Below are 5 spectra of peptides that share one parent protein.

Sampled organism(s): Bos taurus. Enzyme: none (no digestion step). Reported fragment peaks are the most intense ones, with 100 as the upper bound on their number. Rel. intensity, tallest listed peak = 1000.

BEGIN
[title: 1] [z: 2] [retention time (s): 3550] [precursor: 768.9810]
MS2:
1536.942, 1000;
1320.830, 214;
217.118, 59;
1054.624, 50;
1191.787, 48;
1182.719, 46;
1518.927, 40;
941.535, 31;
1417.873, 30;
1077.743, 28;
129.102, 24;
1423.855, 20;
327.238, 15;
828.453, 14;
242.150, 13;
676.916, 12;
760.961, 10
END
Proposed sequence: LAGLKILRVINEPT, 99%
Assigned peaks: y2 at 217.118, b3 at 242.150, y12^2+ at 676.916, y7 at 828.453, y8 at 941.535, y9 at 1054.624, b10 at 1077.743, y10 at 1182.719, b11 at 1191.787, b12 at 1320.830, b13 at 1417.873, y13 at 1423.855, precursor at 1536.942

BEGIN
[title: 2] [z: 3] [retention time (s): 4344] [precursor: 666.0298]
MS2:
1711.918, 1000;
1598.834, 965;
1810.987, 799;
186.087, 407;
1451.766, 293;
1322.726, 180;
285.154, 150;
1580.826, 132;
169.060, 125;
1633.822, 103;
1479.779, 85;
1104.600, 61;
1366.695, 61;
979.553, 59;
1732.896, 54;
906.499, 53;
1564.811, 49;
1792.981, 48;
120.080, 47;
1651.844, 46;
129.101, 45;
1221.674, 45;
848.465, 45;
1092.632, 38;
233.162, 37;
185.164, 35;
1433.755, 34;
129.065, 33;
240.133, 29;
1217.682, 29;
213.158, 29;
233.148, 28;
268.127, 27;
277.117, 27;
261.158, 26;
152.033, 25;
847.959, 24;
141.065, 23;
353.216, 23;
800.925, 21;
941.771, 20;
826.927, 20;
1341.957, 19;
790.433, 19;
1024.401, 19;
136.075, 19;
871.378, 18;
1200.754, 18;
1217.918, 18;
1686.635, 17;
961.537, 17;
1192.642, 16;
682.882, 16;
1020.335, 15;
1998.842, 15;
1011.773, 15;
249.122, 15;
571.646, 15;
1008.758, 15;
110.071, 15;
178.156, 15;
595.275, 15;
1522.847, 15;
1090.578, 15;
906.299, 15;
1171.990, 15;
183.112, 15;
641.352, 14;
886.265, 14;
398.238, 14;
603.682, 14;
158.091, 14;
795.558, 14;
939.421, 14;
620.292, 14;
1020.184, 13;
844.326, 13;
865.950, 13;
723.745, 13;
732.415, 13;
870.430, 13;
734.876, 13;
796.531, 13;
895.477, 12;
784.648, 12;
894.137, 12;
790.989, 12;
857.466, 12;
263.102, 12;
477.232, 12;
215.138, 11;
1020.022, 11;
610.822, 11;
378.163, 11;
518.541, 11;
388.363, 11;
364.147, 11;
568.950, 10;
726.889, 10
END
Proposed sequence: GQVLFETEISRKLFDTL, 99%
Assigned peaks: imm F at 120.080, a2 at 158.091, b2-17 at 169.060, internal VL-28 at 185.164, b2 at 186.087, internal VL at 213.158, y2-18 at 215.138, y2 at 233.148, internal LF-28 at 233.162, internal FE-28 at 249.122, internal LF at 261.158, internal FD at 263.102, b3-17 at 268.127, internal FE at 277.117, b3 at 285.154, internal FDT at 364.147, internal FET at 378.163, b4 at 398.238, y4-18 at 477.232, y8-18 at 961.537, y8 at 979.553, y9 at 1092.632, y10 at 1221.674, y11 at 1322.726, y12-18 at 1433.755, y12 at 1451.766, y13-18 at 1580.826, y13 at 1598.834, y14 at 1711.918, y15-18 at 1792.981, y15 at 1810.987

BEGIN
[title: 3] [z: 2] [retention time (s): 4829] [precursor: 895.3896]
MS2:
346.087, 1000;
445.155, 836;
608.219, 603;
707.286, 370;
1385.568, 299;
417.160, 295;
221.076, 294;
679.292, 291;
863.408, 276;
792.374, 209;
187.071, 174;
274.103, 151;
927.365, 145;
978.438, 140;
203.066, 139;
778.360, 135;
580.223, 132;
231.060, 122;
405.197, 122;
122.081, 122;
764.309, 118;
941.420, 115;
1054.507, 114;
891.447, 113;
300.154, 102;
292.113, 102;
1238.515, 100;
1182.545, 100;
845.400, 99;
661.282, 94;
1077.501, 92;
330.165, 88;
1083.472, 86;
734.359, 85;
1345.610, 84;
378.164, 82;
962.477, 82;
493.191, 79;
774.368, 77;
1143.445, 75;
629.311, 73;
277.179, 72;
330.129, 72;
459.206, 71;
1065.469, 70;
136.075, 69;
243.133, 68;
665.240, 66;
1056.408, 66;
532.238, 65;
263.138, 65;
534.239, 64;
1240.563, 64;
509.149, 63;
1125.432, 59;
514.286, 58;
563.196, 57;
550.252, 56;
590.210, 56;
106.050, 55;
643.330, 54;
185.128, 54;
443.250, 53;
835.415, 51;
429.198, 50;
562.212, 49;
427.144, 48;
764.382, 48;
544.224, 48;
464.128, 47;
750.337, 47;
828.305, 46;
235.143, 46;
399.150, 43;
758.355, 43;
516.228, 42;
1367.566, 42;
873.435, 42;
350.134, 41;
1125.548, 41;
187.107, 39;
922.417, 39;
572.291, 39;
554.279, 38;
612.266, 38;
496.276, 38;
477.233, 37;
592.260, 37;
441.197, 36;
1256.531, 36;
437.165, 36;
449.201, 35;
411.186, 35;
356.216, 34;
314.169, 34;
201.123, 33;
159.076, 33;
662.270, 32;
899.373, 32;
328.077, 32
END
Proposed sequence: DDDVYVGYESLELADS, 99%
Assigned peaks: y1 at 106.050, imm Y at 136.075, internal AD-28 at 159.076, internal LA at 185.128, internal AD at 187.071, internal SL at 201.123, a2 at 203.066, y2 at 221.076, b2 at 231.060, internal VY-28 at 235.143, internal LE at 243.133, internal VY at 263.138, y3-18 at 274.103, y3 at 292.113, internal LAD at 300.154, internal ELA at 314.169, b3-18 at 328.077, internal DDV at 330.129, internal ESL at 330.165, b3 at 346.087, internal GYE at 350.134, internal LEL at 356.216, internal DVY at 378.164, y4 at 405.197, a4 at 417.160, b4-18 at 427.144, internal ELAD at 429.198, internal GYES at 437.165, internal SLEL at 443.250, b4 at 445.155, internal VGYE at 449.201, internal ESLE at 459.206, internal DVYV at 477.233, internal DDVY at 493.191, y5-18 at 516.228, y5 at 534.239, a5 at 580.223, b5-18 at 590.210, b5 at 608.219, y6-18 at 629.311, a6 at 679.292, b6 at 707.286, y7 at 734.359, b7 at 764.309, a8 at 899.373, b8 at 927.365, b9 at 1056.408, y10-18 at 1065.469, y10 at 1083.472, b10-18 at 1125.432, b10 at 1143.445, y11 at 1182.545, b11-18 at 1238.515, b11 at 1256.531, y12 at 1345.610, b12-18 at 1367.566, b12 at 1385.568

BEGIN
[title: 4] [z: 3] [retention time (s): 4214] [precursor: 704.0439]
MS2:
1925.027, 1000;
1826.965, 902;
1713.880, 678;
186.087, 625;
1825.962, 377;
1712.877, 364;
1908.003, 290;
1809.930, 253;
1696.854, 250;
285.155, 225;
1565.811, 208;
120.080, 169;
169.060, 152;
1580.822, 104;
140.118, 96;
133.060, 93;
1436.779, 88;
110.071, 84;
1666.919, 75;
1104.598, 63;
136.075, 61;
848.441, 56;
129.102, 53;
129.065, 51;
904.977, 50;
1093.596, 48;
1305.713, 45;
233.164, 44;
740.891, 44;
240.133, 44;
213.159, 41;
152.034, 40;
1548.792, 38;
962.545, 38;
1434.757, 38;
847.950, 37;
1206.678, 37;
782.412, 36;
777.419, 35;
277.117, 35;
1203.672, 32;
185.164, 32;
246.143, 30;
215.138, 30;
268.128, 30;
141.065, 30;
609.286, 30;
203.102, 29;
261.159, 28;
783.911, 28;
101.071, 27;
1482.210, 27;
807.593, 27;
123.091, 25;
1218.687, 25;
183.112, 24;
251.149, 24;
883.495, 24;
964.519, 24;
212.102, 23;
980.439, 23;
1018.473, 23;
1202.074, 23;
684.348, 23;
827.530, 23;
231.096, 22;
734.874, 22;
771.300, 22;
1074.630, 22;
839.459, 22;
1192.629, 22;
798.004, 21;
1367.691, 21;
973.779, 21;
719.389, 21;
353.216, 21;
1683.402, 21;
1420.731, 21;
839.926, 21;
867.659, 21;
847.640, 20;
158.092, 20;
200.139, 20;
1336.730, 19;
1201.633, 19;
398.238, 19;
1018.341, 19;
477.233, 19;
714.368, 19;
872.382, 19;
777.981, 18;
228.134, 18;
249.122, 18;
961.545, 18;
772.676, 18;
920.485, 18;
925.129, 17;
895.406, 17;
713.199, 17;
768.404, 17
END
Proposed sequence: GQVLFETEISRKLFDTLN, 99%
Assigned peaks: imm Q at 101.071, imm F at 120.080, y1 at 133.060, a2 at 158.092, b2-17 at 169.060, internal VL-28 at 185.164, b2 at 186.087, internal ET-28 at 203.102, internal VL at 213.159, internal TL at 215.138, y2-18 at 228.134, internal ET at 231.096, internal LF-28 at 233.164, y2 at 246.143, internal FE-28 at 249.122, internal LF at 261.159, b3-17 at 268.128, internal FE at 277.117, b3 at 285.155, b4 at 398.238, internal LFDT at 477.233, y5 at 609.286, y15-17^2+ at 904.977, y9 at 1093.596, y10 at 1206.678, y12 at 1436.779, y13-17 at 1548.792, y13 at 1565.811, y14 at 1712.877, y14 iso1 at 1713.880, y15 at 1825.962, y16-17 at 1908.003, y16 at 1925.027

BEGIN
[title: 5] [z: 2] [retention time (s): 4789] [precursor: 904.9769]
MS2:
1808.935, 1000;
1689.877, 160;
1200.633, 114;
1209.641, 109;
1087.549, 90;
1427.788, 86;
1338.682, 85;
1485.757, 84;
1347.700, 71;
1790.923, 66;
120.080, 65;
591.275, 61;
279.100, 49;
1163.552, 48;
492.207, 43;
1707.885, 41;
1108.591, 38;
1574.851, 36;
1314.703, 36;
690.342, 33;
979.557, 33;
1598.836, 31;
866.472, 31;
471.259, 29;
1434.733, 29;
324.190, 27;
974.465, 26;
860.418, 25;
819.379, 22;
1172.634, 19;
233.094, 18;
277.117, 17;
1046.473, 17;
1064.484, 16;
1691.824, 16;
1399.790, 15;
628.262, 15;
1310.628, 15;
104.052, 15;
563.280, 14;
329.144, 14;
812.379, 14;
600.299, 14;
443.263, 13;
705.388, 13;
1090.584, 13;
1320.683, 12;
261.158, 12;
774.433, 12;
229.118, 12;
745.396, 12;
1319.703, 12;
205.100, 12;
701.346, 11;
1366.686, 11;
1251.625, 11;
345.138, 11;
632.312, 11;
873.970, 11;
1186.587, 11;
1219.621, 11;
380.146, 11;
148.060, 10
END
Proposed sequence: (pyro)-QVLFETEISRKLFDT, 99%
Assigned peaks: imm F at 120.080, b3 at 324.190, a4 at 443.263, b4 at 471.259, b5 at 600.299, b6 at 701.346, b12-18^2+ at 705.388, b7-18 at 812.379, y7 at 866.472, y8 at 979.557, y9-18 at 1090.584, y9 at 1108.591, y10 at 1209.641, b11 at 1314.703, y11-18 at 1320.683, y11 at 1338.682, a12 at 1399.790, b12 at 1427.788, y12 at 1485.757, b13 at 1574.851, y13 at 1598.836, b14 at 1689.877, precursor at 1808.935
Another precursor seems to contribute: RNFDVIDNLIFSQEV (2+), giving b5 at 632.312, b6 at 745.396, b7 at 860.418, b8 at 974.465, b9 at 1087.549, b10 at 1200.633, b11 at 1347.700, b12 at 1434.733, b14 at 1691.824

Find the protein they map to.
Heat shock 70 kDa protein 13 (HSPA13, Q2TBX4).

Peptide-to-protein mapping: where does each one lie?
DDDVYVGYESLELADS (75-90), LAGLKILRVINEPT (192-205), GQVLFETEISRKLFDTL (357-373), GQVLFETEISRKLFDTLN (357-374), QVLFETEISRKLFDT (358-372).

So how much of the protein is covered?
48 of 471 residues; coverage 10%.